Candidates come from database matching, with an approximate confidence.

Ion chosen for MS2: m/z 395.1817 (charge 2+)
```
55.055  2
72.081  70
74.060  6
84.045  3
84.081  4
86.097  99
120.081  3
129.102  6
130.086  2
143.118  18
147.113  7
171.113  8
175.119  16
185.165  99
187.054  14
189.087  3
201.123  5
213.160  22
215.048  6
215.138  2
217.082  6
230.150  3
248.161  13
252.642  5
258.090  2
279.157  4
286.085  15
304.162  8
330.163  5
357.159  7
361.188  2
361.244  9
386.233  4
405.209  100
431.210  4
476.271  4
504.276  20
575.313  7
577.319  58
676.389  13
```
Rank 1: C(+39.99)AAVTER (confidence 75%)
Peaks accounted for:
imm. V 72.08
imm. T 74.06
imm. E-H2O 84.05
y1+ 175.12
a2+ 187.05
b2+ 215.05
y4++ 252.64
a3+ 258.09
y5-H2O++ 279.16
b3+ 286.09
y2+ 304.16
internal VTE 330.16
y3+ 405.21
y4+ 504.28
y5+ 575.31

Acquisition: Sample organism: Arabidopsis thaliana. Sample conditions: strain: Col-0; material: root; treatment: biotin 150 µM, 1 h; extract: streptavidin pull-down of biotinylated proteins. The peptides come from proteins digested with trypsin. Data were collected on Q Exactive HF. Charge deconvolution was applied to those fragments whose charge was readable.